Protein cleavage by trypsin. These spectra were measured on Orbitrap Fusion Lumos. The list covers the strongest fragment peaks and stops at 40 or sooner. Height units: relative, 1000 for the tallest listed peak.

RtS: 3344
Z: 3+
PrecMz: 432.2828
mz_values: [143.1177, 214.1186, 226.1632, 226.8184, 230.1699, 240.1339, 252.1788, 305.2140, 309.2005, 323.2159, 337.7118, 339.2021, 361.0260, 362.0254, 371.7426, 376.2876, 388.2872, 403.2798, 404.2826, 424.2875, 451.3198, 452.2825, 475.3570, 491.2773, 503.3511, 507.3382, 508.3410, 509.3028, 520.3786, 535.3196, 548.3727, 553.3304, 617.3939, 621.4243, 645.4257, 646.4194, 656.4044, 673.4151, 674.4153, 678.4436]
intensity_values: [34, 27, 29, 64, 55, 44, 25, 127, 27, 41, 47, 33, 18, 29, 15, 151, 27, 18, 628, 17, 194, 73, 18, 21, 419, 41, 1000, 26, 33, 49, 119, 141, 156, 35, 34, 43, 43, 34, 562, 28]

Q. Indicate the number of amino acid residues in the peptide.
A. A total of 7 residues.

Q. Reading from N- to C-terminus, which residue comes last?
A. That is lysine (K).

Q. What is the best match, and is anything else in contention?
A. [TMTpro]-VVNGLGK[TMTpro]
Estimated confidence: 0.99
Alternatives: n/a

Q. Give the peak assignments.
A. 451.3198 (y1), 226.1632 (y1^2), 508.3410 (y2), 621.4243 (y3), 678.4436 (y4), 226.8184 (y4^3), 404.2826 (b1), 503.3511 (b2), 617.3939 (b3), 674.4153 (b4), 656.4044 (b4-H2O), 376.2876 (a1), 475.3570 (a2), 646.4194 (a4), 214.1186 (int VN), 305.2140 (tag ion)